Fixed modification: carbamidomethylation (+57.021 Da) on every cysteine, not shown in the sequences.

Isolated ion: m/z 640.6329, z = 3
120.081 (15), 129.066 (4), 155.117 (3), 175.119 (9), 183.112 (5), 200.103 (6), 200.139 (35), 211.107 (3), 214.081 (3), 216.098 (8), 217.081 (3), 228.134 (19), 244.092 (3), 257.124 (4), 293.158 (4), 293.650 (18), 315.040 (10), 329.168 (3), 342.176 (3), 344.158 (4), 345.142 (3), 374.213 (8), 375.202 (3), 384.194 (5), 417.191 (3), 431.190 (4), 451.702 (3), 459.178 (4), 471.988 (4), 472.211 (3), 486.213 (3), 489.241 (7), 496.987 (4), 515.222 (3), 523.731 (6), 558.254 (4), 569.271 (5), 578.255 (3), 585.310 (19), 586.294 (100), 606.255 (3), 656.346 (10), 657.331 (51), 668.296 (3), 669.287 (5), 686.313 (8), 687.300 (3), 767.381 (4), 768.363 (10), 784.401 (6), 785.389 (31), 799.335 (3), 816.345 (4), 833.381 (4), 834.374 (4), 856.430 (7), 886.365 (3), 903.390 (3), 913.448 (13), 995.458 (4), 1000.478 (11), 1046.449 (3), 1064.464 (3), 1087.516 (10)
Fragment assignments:
mz,ion
120.081,imm F
129.066,internal GA
175.119,y(1)
200.103,internal AQ
200.139,a(2)
211.107,b(2)-NH3
216.098,internal NT
217.081,internal TD
228.134,b(2)
244.092,internal DQ
257.124,internal GAQ
293.650,y(5)++
329.168,y(6)++
342.176,b(3)
344.158,internal SGAQ
345.142,internal TDQ
374.213,y(3)
472.211,y(4)-NH3
489.241,y(4)
558.254,b(5)
569.271,y(5)-NH3
586.294,y(5)
657.331,y(6)
668.296,b(6)-H2O
669.287,b(6)-NH3
686.313,b(6)
768.363,y(7)-NH3
785.389,y(7)
816.345,b(7)-NH3
833.381,b(7)
856.430,y(8)
903.390,b(8)-NH3
913.448,y(9)
1000.478,y(10)
1046.449,b(10)-H2O
1064.464,b(10)
1087.516,y(11)
Potential peptides:
* NLNTDQFSSGAQAPN[Deamidated]AQR | likely, 65%
* NLNTDQFSSGAQAPNAQ[Deamidated]R | unlikely, 35%
Same sequence; the site is what is uncertain.
Protein's organism: Homo sapiens

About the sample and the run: Taxon: Homo sapiens. The proteins underwent trypsin digestion. Ion dissociation was performed by HCD.